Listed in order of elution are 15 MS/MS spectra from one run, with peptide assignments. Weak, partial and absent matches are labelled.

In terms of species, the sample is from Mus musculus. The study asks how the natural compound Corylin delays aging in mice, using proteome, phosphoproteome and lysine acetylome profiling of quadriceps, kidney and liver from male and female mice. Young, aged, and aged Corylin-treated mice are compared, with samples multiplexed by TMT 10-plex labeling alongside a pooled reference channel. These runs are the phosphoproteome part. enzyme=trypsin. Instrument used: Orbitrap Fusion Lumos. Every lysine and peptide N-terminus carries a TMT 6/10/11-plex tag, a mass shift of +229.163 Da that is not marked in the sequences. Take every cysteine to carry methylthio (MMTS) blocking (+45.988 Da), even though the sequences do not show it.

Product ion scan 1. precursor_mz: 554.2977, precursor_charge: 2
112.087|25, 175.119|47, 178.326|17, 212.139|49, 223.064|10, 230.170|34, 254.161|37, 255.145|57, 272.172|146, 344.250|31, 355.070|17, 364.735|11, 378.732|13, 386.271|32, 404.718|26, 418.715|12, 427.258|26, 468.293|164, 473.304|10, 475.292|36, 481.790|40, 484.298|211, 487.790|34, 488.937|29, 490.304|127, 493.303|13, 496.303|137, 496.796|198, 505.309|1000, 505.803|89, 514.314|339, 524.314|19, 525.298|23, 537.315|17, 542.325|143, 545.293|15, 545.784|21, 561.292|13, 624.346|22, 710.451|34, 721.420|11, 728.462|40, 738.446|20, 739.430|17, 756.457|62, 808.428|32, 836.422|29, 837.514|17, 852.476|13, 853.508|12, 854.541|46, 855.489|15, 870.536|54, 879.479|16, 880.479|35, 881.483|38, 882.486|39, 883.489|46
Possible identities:
1) RSS(ph)PVPR, 0.98
Mods: phosphorylation on S3; Formula: C41[13C]4H80N14[15N]O15P; Mass error: +0.7 ppm; Observed mass: 1106.581 Da
Labelled peaks: {"y1": 175.12, "y2": 272.17, "y4": 468.29, "b1": 386.27, "b2": 473.30, "b5": 836.42, "b5^2": 418.72, "y2-H2O": 254.16, "y2-NH3": 255.15, "y5-H3PO4": 537.32, "y6-H3PO4": 624.35, "b3-H3PO4": 542.33, "b5-H3PO4": 738.45, "a5": 808.43, "precursor-H3PO4^2": 505.31, "precursor-H2O^2": 545.29, "precursor-NH3^2": 545.78, "R-NH3 immonium": 112.09, "whole tag": 230.17}

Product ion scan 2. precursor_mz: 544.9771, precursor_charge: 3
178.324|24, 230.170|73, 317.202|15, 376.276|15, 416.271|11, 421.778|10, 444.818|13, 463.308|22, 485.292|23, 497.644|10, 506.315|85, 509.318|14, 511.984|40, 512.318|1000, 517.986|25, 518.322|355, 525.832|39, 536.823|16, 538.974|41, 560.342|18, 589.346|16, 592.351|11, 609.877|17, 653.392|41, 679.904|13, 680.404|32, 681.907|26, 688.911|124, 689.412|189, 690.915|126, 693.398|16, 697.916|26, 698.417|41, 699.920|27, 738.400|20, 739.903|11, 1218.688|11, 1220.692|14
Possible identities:
1) SVS(ph)KTESK, 0.99
Mods: phosphorylation on S3; Formula: C59[13C]12H125N13[15N]3O24P; Mass error: -0.6 ppm; Observed mass: 1631.909 Da
Labelled peaks: {"y1": 376.28, "y2": 463.31, "y3": 592.35, "y4": 693.40, "y5^2": 525.83, "b1": 317.20, "b2": 416.27, "y6-H3PO4^2": 560.34, "y7-H3PO4^2": 609.88, "b3-H3PO4": 485.29, "b4-H3PO4^2": 421.78, "b6-H3PO4^2": 536.82, "precursor-H3PO4^3": 512.32, "precursor-H2O^3": 538.97, "whole tag": 230.17}

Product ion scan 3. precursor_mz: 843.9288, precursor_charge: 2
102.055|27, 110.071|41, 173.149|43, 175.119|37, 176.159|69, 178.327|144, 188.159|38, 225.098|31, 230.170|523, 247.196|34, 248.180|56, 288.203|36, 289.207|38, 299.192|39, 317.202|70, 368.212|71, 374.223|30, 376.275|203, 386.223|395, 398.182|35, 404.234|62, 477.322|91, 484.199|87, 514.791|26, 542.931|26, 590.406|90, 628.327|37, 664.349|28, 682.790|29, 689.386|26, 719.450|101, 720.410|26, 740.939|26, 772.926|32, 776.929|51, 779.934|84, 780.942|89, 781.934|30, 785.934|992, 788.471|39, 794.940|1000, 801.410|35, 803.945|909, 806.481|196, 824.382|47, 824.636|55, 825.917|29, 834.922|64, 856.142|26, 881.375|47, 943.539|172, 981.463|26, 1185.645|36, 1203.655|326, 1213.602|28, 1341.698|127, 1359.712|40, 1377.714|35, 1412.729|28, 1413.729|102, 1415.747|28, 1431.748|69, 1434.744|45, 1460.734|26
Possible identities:
1) SS(ph)PYHSELTK, 0.99
Mods: phosphorylation on S2; Formula: C66[13C]8H118N15[15N]2O25P; Mass error: -0.1 ppm; Observed mass: 1685.843 Da
Labelled peaks: {"y1": 376.28, "y2": 477.32, "y3": 590.41, "y4": 719.45, "y5": 806.48, "y6": 943.54, "y8": 1203.66, "b1": 317.20, "b2": 484.20, "b5": 881.38, "y5-H2O": 788.47, "y8-H2O": 1185.65, "b2-H3PO4": 386.22, "b9-H3PO4": 1213.60, "a1": 289.21, "precursor-H3PO4^2": 794.94, "precursor-H2O^2": 834.92, "internal-HS": 225.10, "internal-PYH": 398.18, "E immonium": 102.06, "H immonium": 110.07, "whole tag": 230.17}

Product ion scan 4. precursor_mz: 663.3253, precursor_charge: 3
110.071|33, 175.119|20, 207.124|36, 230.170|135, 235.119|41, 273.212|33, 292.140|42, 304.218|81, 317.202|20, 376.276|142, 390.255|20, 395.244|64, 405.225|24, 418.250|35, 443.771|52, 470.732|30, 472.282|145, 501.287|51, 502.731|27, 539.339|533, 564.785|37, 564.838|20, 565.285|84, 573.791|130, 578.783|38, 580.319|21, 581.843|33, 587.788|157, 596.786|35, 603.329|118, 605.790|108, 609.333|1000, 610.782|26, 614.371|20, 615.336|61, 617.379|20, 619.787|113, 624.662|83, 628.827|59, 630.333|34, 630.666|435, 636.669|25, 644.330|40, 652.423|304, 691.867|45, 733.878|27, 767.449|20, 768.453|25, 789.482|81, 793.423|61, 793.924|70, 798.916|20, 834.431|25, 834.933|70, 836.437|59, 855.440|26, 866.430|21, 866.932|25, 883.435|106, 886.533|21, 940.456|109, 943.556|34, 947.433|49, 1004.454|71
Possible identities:
1) STM(ox)PS(ph)SEGPHIYK, 0.90
2) STM(ox)PSS(ph)EGPHIYK, 0.10
The fragments leave the site open.
Mods: oxidation on M3 and phosphorylation on S5; Formula: C78[13C]8H137N18[15N]2O29PS; Mass error: +0.7 ppm; Observed mass: 1986.954 Da
Labelled peaks for the first candidate: {"y1": 376.28, "y2": 539.34, "y3": 652.42, "y4": 789.48, "y4^2": 395.24, "y5": 886.53, "y5^2": 443.77, "y6": 943.56, "y6^2": 472.28, "y8^2": 580.32, "b1": 317.20, "b2": 418.25, "b3": 565.29, "b3-CH4SO": 501.29, "b4-H2O": 644.33, "b7-H3PO4": 947.43, "b8-H3PO4": 1004.45, "b10-H3PO4^2": 619.79, "a2": 390.26, "precursor-H3PO4^3": 630.67, "internal-PH-CO": 207.12, "internal-PH": 235.12, "internal-GPH": 292.14, "internal-GPHI": 405.23, "H immonium": 110.07, "whole tag": 230.17}

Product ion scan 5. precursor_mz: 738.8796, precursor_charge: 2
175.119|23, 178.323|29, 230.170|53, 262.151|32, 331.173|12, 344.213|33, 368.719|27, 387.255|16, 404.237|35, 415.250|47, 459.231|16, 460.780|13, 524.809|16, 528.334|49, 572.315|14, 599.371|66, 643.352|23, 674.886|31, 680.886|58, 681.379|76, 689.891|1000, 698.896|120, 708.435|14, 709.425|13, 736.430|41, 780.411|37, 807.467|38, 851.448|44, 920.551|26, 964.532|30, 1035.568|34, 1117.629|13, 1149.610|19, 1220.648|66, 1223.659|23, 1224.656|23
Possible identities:
1) NALAHALQS(ph)SR, 0.98
Mods: phosphorylation on S9; Formula: C56[13C]4H103N19[15N]O21P; Mass error: -0.2 ppm; Observed mass: 1475.745 Da
Labelled peaks: {"y1": 175.12, "y2": 262.15, "b1": 344.21, "b2": 415.25, "b3": 528.33, "b4": 599.37, "b5": 736.43, "b5^2": 368.72, "b6": 807.47, "b6^2": 404.24, "b7": 920.55, "b7^2": 460.78, "b8^2": 524.81, "y3-H3PO4": 331.17, "y4-H3PO4": 459.23, "y5-H3PO4": 572.32, "y6-H3PO4": 643.35, "y7-H3PO4": 780.41, "y8-H3PO4": 851.45, "y9-H3PO4": 964.53, "y10-H3PO4": 1035.57, "b9-H3PO4": 1117.63, "a2": 387.26, "a5": 708.44, "precursor-H3PO4^2": 689.89, "whole tag": 230.17}

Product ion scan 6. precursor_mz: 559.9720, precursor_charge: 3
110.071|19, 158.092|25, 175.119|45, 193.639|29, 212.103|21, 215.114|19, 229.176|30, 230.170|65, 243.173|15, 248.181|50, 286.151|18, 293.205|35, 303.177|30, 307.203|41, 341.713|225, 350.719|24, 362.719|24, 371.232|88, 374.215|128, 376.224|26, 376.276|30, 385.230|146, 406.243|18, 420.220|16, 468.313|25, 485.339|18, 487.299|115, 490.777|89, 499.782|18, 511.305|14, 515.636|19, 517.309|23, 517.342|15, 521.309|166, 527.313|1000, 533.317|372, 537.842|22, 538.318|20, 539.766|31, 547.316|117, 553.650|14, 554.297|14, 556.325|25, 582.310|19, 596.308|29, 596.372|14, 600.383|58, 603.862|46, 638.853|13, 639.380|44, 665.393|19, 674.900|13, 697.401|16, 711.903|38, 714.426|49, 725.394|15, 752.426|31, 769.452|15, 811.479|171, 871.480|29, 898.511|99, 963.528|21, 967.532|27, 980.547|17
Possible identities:
1) RVQS(ph)SPNLLAAGR, 0.95
2) RVQSS(ph)PNLLAAGR, 0.05
The fragments leave the site open.
Mods: phosphorylation on S4; Formula: C65[13C]4H122N22[15N]O23P; Mass error: +0.9 ppm; Observed mass: 1676.894 Da
Labelled peaks for the first candidate: {"y1": 175.12, "y3": 303.18, "y4": 374.22, "y5": 487.30, "y6": 600.38, "y7": 714.43, "y8": 811.48, "y8^2": 406.24, "y9": 898.51, "b1^2": 193.64, "b2": 485.34, "b2^2": 243.17, "b3^2": 307.20, "b7^2": 539.77, "b8^2": 596.31, "y1-NH3": 158.09, "y2-NH3": 215.11, "y3-NH3": 286.15, "y7-NH3": 697.40, "y10-H3PO4": 967.53, "b2-NH3": 468.31, "b3-NH3": 596.37, "b4-H3PO4^2": 341.71, "b5-H3PO4": 769.45, "b5-H3PO4^2": 385.23, "b7-H3PO4": 980.55, "b7-H3PO4^2": 490.78, "b8-H3PO4^2": 547.32, "b9-H3PO4^2": 603.86, "b10-H3PO4^2": 639.38, "b11-H3PO4^2": 674.90, "precursor-H3PO4^3": 527.31, "precursor-NH3^3": 554.30, "internal-PN": 212.10, "whole tag": 230.17}

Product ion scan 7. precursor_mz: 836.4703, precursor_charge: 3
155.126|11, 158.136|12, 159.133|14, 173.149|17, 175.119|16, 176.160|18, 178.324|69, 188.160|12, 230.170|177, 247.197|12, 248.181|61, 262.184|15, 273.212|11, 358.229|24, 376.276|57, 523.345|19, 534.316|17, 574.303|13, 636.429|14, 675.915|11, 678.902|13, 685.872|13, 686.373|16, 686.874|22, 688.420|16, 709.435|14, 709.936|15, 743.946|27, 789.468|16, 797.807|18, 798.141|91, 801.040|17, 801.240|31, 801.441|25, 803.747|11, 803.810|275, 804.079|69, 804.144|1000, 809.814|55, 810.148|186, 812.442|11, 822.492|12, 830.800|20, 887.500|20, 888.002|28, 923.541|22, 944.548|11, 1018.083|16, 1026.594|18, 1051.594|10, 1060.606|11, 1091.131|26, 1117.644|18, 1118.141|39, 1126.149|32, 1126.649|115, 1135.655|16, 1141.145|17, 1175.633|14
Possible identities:
1) QSEKEKS(ph)TGEIFK, 0.98
Mods: phosphorylation on S7; Formula: C97[13C]16H188N21[15N]4O35P; Mass error: +1.4 ppm; Observed mass: 2506.389 Da
Labelled peaks: {"y1": 376.28, "y2": 523.35, "y3": 636.43, "y5": 822.49, "y6": 923.54, "b1": 358.23, "b3": 574.30, "b5": 1060.61, "b6^2": 709.44, "y12-H3PO4^2": 1026.59, "b7-H3PO4^2": 743.95, "b10-H3PO4^2": 887.50, "precursor-H3PO4^3": 803.81, "precursor-NH3^3": 830.80, "whole tag": 230.17, "b6^2 13C": 709.94, "b10-H3PO4^2 13C": 888.00}

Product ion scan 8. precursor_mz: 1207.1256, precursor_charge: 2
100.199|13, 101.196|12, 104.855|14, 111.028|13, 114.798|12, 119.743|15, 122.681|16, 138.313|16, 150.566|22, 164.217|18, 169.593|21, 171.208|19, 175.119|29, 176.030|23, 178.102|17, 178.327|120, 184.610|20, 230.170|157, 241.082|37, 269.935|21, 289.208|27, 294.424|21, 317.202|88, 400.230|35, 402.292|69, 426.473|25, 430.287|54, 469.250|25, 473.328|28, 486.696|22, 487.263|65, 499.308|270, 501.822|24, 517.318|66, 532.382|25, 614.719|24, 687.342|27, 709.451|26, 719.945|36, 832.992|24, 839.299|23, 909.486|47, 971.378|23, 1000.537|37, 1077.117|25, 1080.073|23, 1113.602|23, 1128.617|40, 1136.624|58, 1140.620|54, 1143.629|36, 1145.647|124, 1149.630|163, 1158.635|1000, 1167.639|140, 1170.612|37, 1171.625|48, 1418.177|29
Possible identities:
1) SLS(ph)PLSGTTDTKAESPAGR, 0.40
2) SLSPLS(ph)GTTDTKAESPAGR, 0.35
3) SLSPLSGT(ph)TDTKAESPAGR, 0.10
4) SLSPLSGTT(ph)DTKAESPAGR, 0.10
The fragments leave the site open.
Observed mass: 2412.237 Da
Labelled peaks for the first candidate: {"y1": 175.12, "y4": 400.23, "y5": 487.26, "y7": 687.34, "y9": 1145.65, "b1": 317.20, "b2": 430.29, "y5-H2O": 469.25, "y9-NH3": 1128.62, "b3-H3PO4": 499.31, "b5-H3PO4": 709.45, "b10-H3PO4": 1170.61, "a1": 289.21, "a2": 402.29, "whole tag": 230.17, "b10-H3PO4 13C": 1171.63}

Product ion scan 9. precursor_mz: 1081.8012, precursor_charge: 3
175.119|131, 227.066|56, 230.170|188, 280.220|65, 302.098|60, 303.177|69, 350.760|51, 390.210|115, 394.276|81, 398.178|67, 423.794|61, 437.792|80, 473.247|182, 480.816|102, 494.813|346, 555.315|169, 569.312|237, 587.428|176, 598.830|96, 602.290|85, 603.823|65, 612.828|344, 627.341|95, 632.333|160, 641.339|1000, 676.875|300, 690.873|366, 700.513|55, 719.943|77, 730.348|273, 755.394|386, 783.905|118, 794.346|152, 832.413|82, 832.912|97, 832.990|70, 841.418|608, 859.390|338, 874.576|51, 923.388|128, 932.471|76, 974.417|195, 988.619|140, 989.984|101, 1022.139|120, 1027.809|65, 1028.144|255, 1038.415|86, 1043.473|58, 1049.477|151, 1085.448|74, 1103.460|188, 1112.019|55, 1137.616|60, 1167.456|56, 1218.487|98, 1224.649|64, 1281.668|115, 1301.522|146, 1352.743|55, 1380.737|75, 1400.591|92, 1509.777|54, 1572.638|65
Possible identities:
1) KLSSNCSGVEGDVT(ph)DEDEGAEM(ox)SQR, 0.99
Mods: phosphorylation on T14 and oxidation on M22; Formula: C119[13C]8H210N33[15N]2O55PS3; Mass error: -0.1 ppm; Observed mass: 3242.382 Da
Labelled peaks: {"y1": 175.12, "y2": 303.18, "y3": 390.21, "y7": 794.35, "y8": 923.39, "y9": 1038.42, "y10": 1167.46, "b1": 587.43, "b2": 700.51, "b2^2": 350.76, "b3^2": 394.28, "b4": 874.58, "b4^2": 437.79, "b5": 988.62, "b5^2": 494.81, "b6": 1137.62, "b6^2": 569.31, "b7": 1224.65, "b7^2": 612.83, "b8": 1281.67, "b8^2": 641.34, "b9": 1380.74, "b9^2": 690.87, "b10": 1509.78, "b10^2": 755.39, "b11^2": 783.91, "b12^2": 841.42, "y4-CH4SO": 473.25, "y5-CH4SO": 602.29, "y7-CH4SO": 730.35, "y8-CH4SO": 859.39, "y9-CH4SO": 974.42, "y10-CH4SO": 1103.46, "y11-CH4SO": 1218.49, "b7-H2O^2": 603.82, "b8-H2O^2": 632.33, "b12-H2O^2": 832.41, "b12-NH3^2": 832.91, "b14-H3PO4^2": 932.47, "b15-H3PO4^2": 989.98, "b17-H3PO4^2": 1112.02, "a9": 1352.74, "internal-EGD": 302.10, "whole tag": 230.17}

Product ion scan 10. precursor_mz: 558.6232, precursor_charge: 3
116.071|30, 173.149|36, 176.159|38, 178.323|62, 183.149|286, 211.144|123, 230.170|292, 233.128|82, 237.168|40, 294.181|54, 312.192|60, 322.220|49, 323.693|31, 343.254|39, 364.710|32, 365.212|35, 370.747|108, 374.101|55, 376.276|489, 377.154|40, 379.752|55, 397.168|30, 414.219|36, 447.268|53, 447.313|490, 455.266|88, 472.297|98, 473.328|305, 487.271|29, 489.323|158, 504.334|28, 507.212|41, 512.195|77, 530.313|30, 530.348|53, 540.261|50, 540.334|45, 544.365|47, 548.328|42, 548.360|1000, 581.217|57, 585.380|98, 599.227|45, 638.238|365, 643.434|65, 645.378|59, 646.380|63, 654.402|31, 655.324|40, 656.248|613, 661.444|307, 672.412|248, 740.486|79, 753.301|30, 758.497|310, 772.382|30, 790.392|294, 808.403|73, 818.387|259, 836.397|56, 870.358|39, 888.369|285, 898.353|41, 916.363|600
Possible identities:
1) S(ph)DSGPYPLTAK, 0.99
Mods: phosphorylation on S1; Formula: C66[13C]8H119N14[15N]2O25P; Mass error: -0.1 ppm; Observed mass: 1672.848 Da
Labelled peaks: {"y1": 376.28, "y2": 447.31, "y3": 548.36, "y4": 661.44, "y5": 758.50, "y5^2": 379.75, "b1": 397.17, "b2": 512.20, "b3": 599.23, "b4": 656.25, "b5": 753.30, "b6": 916.36, "y3-H2O": 530.35, "y4-H2O": 643.43, "y4-H2O^2": 322.22, "y5-H2O": 740.49, "y5-H2O^2": 370.75, "b2-H3PO4": 414.22, "b3-H2O": 581.22, "b4-H2O": 638.24, "b5-H3PO4": 655.32, "b6-H3PO4": 818.39, "b6-H2O": 898.35, "a6": 888.37, "internal-PL-CO": 183.15, "internal-PL": 211.14, "internal-PLT-H2O": 294.18, "internal-PLT": 312.19, "whole tag": 230.17}

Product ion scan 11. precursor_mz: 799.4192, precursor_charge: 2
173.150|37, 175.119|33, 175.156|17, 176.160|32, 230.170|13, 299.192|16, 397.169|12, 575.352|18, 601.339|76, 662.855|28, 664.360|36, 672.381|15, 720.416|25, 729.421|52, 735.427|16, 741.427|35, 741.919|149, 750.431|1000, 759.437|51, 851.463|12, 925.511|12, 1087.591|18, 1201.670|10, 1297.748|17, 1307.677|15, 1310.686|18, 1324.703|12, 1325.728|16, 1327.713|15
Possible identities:
1) S(ph)PPRFELSSLR, 0.90
Mods: phosphorylation on S1; Formula: C65[13C]4H114N18[15N]O22P; Mass error: +0.7 ppm; Observed mass: 1596.824 Da
Labelled peaks: {"y1": 175.12, "y5": 575.35, "y7": 851.46, "y10": 1201.67, "y10^2": 601.34, "b1": 397.17, "y9-NH3": 1087.59, "b6-H3PO4": 925.51, "precursor-H3PO4^2": 750.43, "whole tag": 230.17}

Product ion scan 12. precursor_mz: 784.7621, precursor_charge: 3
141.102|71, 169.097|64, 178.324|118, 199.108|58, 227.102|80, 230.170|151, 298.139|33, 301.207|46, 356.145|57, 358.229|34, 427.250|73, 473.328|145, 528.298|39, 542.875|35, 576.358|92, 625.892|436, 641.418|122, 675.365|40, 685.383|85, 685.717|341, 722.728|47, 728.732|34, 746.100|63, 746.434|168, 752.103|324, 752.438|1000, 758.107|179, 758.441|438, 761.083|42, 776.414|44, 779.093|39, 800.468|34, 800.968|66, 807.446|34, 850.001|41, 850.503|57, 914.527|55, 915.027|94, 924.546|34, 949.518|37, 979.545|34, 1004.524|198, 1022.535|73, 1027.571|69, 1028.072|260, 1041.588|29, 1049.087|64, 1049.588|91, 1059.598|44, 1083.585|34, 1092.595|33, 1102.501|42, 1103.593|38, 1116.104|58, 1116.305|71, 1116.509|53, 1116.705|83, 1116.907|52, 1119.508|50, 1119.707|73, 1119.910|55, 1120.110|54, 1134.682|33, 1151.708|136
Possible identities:
1) AGS(ph)TFTIDVPISGRPAPK, 0.95
Mods: phosphorylation on S3; Formula: C97[13C]8H173N24[15N]2O32P; Mass error: -0.5 ppm; Observed mass: 2351.264 Da
Labelled peaks: {"y2": 473.33, "y4": 641.42, "y9": 1151.71, "y9^2": 576.36, "y10^2": 625.89, "y15^2": 914.53, "b1": 301.21, "b2": 358.23, "b8": 1102.50, "y7-NH3": 924.55, "y9-NH3": 1134.68, "b3-H3PO4": 427.25, "b4-H3PO4": 528.30, "b5-H3PO4": 675.37, "b6-H3PO4": 776.41, "b8-H3PO4": 1004.52, "b9-H3PO4": 1103.59, "b14-H3PO4^2": 807.45, "precursor-H3PO4^3": 752.10, "precursor-NH3^3": 779.09, "whole tag": 230.17, "y15^2 13C": 915.03}

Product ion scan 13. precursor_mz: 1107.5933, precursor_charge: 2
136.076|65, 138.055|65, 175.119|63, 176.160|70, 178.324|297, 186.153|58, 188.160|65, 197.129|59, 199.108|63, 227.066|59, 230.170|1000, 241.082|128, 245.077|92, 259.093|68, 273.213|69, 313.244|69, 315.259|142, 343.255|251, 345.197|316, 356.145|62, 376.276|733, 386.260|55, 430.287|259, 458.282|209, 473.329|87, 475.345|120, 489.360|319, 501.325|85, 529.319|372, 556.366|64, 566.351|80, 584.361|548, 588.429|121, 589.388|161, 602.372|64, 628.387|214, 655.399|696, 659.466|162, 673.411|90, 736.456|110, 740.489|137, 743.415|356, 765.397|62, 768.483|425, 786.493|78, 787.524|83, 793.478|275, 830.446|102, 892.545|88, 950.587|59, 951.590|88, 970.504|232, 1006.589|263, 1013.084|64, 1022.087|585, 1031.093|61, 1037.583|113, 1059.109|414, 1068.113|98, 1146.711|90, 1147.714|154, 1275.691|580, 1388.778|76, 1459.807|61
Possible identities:
1) DLAVDSAS(ph)PVYQAVIK, 0.98
Mods: phosphorylation on S8; Formula: C91[13C]8H163N20[15N]2O32P; Mass error: -1.4 ppm; Observed mass: 2213.172 Da
Labelled peaks: {"y1": 376.28, "y2": 489.36, "y3": 588.43, "y4": 659.47, "y5": 787.52, "y6": 950.59, "y8": 1146.71, "b1": 345.20, "b2": 458.28, "b3": 529.32, "b4": 628.39, "b5": 743.42, "b6": 830.45, "b8-H3PO4": 970.50, "a2": 430.29, "a3": 501.33, "Y immonium": 136.08, "whole tag": 230.17}

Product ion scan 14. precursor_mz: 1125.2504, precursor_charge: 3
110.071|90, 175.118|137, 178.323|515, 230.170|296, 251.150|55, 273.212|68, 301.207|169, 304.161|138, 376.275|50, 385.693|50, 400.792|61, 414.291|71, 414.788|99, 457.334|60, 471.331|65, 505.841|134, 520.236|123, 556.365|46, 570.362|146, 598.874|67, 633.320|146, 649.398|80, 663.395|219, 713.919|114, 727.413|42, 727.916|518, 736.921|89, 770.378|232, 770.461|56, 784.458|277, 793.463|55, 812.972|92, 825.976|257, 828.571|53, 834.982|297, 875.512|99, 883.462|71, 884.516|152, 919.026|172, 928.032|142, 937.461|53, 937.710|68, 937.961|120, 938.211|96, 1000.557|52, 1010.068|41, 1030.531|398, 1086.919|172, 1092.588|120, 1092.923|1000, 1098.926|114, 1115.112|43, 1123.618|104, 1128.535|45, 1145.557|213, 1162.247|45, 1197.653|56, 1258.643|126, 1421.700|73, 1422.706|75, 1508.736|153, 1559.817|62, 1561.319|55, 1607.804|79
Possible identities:
1) ALGKIS(ph)EGEELTVSYIDFLHLSEER, 0.99
Mods: phosphorylation on S6; Formula: C142[13C]8H240N33[15N]2O50P; Mass error: +1.0 ppm; Observed mass: 3372.729 Da
Labelled peaks: {"y1": 175.12, "y2": 304.16, "y4": 520.24, "y5": 633.32, "y6": 770.38, "y6^2": 385.69, "y7": 883.46, "y8": 1030.53, "y9": 1145.56, "y10": 1258.64, "y11": 1421.70, "y12": 1508.74, "y13": 1607.80, "b1": 301.21, "b2": 414.29, "b4": 828.57, "b4^2": 414.79, "b5^2": 471.33, "y9-NH3": 1128.54, "b6-H3PO4^2": 505.84, "b7-H3PO4^2": 570.36, "b8-H3PO4^2": 598.87, "b9-H3PO4^2": 663.40, "b10-H3PO4^2": 727.92, "b11-H3PO4^2": 784.46, "b12-H3PO4^2": 834.98, "b13-H3PO4^2": 884.52, "b14-H3PO4^2": 928.03, "b17-H3PO4^2": 1123.62, "a1": 273.21, "precursor-H3PO4^3": 1092.59, "internal-LH": 251.15, "H immonium": 110.07, "whole tag": 230.17, "y11 13C": 1422.71}

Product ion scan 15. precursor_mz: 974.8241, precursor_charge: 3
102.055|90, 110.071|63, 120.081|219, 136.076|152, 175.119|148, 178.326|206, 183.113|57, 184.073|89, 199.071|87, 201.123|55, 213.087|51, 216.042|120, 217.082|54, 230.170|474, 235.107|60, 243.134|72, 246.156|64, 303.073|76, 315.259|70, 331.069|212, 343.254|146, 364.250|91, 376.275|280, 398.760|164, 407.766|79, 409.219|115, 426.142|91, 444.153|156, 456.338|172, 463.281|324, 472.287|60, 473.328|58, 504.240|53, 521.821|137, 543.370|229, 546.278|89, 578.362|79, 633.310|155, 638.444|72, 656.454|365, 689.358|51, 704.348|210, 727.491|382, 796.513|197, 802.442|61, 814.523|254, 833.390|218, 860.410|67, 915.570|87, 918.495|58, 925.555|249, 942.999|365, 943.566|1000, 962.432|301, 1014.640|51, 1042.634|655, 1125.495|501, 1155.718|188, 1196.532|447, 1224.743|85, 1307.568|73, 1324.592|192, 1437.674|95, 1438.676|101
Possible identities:
1) LLSIASEVLS(ph)YLQAYEEASHYAR, 0.75
2) LLSIASEVLSY(ph)LQAYEEASHYAR, 0.25
The fragments leave the site open.
Observed mass: 2921.450 Da
Labelled peaks for the first candidate: {"y1": 175.12, "y2": 246.16, "y3": 409.22, "y4": 546.28, "y5": 633.31, "y6": 704.35, "y7": 833.39, "y8": 962.43, "y9": 1125.50, "y10": 1196.53, "y11": 1324.59, "y12": 1437.67, "b1": 343.25, "b2": 456.34, "b3": 543.37, "b4": 656.45, "b5": 727.49, "b6": 814.52, "b7": 943.57, "b8": 1042.63, "b9": 1155.72, "y11-NH3": 1307.57, "b4-H2O": 638.44, "b6-H2O": 796.51, "b7-H2O": 925.56, "b10-H3PO4": 1224.74, "a1": 315.26, "a7": 915.57, "a8": 1014.64, "internal-LS-H2O": 183.11, "internal-SE-H2O": 199.07, "internal-LS": 201.12, "internal-SE": 217.08, "internal-AY": 235.11, "internal-S(ph)Y-CO": 303.07, "internal-S(ph)Y": 331.07, "internal-LS(ph)Y-H2O": 426.14, "internal-LS(ph)Y": 444.15, "E immonium": 102.06, "H immonium": 110.07, "Y immonium": 136.08, "whole tag": 230.17, "y12 13C": 1438.68}